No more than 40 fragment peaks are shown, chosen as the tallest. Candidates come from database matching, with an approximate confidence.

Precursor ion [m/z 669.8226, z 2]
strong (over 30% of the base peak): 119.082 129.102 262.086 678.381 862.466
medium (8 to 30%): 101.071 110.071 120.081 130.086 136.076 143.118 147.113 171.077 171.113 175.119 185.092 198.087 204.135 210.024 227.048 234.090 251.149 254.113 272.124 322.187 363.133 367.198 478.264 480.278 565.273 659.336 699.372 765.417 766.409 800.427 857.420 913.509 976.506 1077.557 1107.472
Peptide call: TC(+57.02)TNPSPTLYGK
Probability correct: 0.99
Not ruled out: -
Theoretical neutral mass: 1337.6286 Da | Precursor mass error: +1.6 ppm | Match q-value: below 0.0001 | Precursor neutral mass: 1337.631 Da
Assigned peaks: y1-H2O = 129.102, y1-NH3 = 130.086, imm(Y) = 136.076, y1 = 147.113, internal PS = 185.092, y2 = 204.135, a2 = 234.090, b2 = 262.086, b3 = 363.133, y3 = 367.198, y4 = 480.278, internal PSPTLY = 659.336, y6 = 678.381, y7 = 765.417, y8 = 862.466, y9 = 976.506, y10 = 1077.557

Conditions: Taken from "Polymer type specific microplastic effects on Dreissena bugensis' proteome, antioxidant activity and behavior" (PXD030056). Biological source: Dreissena rostriformis bugensis. Sample details: material: digestive gland. Digestion protease: trypsin. The mass spectrometer used for acquisition was Q Exactive HF-X.